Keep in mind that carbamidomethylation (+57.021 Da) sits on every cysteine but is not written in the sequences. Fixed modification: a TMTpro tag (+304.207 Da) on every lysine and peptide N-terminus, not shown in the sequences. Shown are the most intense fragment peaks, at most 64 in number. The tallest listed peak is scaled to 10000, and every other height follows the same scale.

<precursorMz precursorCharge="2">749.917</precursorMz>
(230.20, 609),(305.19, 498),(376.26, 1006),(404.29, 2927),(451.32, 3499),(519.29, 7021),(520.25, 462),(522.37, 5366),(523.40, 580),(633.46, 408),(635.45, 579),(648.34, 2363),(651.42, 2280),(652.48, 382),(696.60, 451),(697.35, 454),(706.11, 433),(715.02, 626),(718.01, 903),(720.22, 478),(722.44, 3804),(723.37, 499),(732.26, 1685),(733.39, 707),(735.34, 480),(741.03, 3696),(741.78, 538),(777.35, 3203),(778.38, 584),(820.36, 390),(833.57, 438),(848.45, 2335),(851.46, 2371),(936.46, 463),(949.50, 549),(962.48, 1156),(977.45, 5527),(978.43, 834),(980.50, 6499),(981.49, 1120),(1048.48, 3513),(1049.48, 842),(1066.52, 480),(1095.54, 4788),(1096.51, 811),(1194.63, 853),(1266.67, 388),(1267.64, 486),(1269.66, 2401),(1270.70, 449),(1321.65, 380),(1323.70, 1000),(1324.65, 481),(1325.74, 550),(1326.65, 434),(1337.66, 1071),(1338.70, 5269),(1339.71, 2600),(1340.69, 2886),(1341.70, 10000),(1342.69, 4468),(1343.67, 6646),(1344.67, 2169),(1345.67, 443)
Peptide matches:
#1 VDEEAEAK: 0.99
Modified residues: only the fixed ones | Monoisotopic mass: 1497.8172 Da | Cleavages seen: 7 of 7 | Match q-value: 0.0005 | Protein: Pre-rRNA-processing protein TSR1 homolog (TSR1, Q2NL82) | Observed mass: 1497.819 Da | Stretches of unproven order: none
Fragment ions: 376.26 = a1, 404.29 = b1, 451.32 = y1, 519.29 = b2, 520.25 = b2 iso1, 522.37 = y2, 523.40 = y2 iso1, 633.46 = y3-H2O, 648.34 = b3, 651.42 = y3, 652.48 = y3 iso1, 722.44 = y4, 723.37 = y4 iso1, 741.03 = precursor-H2O^2+, 777.35 = b4, 778.38 = b4 iso1, 820.36 = a5, 833.57 = y5-H2O, 848.45 = b5, 851.46 = y5, 949.50 = a6, 962.48 = y6-H2O, 977.45 = b6, 978.43 = b6 iso1, 980.50 = y6, 981.49 = y6 iso1, 1048.48 = b7, 1049.48 = b7 iso1, 1095.54 = y7, 1096.51 = y7 iso1

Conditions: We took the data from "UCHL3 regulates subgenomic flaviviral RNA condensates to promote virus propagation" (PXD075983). The material is from Homo sapiens. Experimental condition: strain: HEK293; material: streptavidin pulldown of cell lysate; extract: biotinylated proteins (BASU proximity labelling, streptavidin enrichment); mixed conditions: ZIKV sfRNA-BoxB or control RNA motif, Zika virus or mock infection. Protease: trypsin. Peptides were fragmented with CID and the spectra were recorded on Q Exactive HF. Fragments were measured at unit resolution, so match them within 0.5 m/z.